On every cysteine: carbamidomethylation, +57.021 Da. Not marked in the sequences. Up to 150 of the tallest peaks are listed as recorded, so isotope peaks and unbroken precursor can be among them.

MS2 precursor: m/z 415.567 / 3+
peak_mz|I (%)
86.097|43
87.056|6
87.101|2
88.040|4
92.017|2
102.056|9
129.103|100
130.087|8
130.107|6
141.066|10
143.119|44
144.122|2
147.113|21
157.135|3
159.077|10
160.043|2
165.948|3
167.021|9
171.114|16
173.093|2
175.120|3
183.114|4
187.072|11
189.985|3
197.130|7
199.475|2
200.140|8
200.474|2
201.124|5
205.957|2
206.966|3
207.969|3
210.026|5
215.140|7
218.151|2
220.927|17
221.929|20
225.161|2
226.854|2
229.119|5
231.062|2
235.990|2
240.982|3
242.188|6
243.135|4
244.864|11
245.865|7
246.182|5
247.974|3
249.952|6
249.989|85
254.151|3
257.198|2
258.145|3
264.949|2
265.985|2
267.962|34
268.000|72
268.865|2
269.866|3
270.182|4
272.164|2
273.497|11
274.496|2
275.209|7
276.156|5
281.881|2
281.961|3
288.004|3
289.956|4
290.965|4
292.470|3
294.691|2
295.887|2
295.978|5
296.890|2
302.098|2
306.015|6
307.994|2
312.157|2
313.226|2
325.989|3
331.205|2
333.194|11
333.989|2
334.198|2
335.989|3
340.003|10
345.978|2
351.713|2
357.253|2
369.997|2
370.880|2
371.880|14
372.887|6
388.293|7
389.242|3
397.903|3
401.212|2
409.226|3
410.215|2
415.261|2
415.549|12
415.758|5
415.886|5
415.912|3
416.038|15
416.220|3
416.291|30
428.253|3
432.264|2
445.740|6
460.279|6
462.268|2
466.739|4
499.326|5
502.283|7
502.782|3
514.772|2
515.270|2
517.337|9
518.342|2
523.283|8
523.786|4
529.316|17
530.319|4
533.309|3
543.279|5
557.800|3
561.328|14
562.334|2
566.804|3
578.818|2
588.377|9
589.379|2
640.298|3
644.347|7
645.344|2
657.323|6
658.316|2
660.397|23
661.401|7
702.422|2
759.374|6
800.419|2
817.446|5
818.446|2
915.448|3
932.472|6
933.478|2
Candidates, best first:
  AKLDDNAELKK | 0.99
Modified residues: none
Theoretical neutral mass: 1243.6772 Da
Bond coverage: 9 of 10
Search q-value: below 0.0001
Precursor neutral mass: 1243.679 Da
Explained peaks: y(1) at 147.11, y(2) at 275.21, y(3) at 388.29, y(4) at 517.34, y(5) at 588.38, y(5)^2 at 294.69, y(6) at 702.42, y(6)^2 at 351.71, y(7) at 817.45, y(7)^2 at 409.23, y(8) at 932.47, y(8)^2 at 466.74, y(9)^2 at 523.28, b(2) at 200.14, b(3) at 313.23, b(4) at 428.25, b(5) at 543.28, b(6) at 657.32, y(1)-H2O at 129.10, y(1)-NH3 at 130.09, y(2)-H2O at 257.20, y(4)-H2O at 499.33, y(7)-NH3 at 800.42, y(8)-NH3 at 915.45, y(9)-NH3^2 at 514.77, y(10)-NH3^2 at 578.82, b(2)-NH3 at 183.11, b(6)-NH3 at 640.30, immonium L/I at 86.10, immonium N at 87.06, immonium D at 88.04, immonium E at 102.06, immonium L/I M+1 at 87.10, y(1)-H2O M+1 at 130.11, y(9)-NH3^2 M+1 at 515.27, y(4) M+1 at 518.34, y(9)^2 M+1 at 523.79, y(5) M+1 at 589.38, y(7) M+1 at 818.45, y(8) M+1 at 933.48

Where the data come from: Protease for the digest: trypsin. The measurements were made on Q Exactive.